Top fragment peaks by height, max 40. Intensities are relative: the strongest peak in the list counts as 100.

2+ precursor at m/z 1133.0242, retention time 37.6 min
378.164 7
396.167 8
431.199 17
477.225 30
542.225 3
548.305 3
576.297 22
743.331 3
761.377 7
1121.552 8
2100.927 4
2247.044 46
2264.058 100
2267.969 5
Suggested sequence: YDVVVNANQNPGTYWIHM[Oxidation]K 0.80
Annotation: y3 431.199, b3 378.164, b4 477.225, b5 576.297, b7 761.377, b18-18 2100.927, a5 548.305

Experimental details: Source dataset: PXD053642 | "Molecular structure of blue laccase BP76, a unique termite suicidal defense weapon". Species of origin: Neocapritermes taracua. Conditions of this sample: material: purified blue laccase BP76 protein; extract: LysC and trypsin digest. Protease for the digest: trypsin. Analysis was carried out on timsTOF SCP.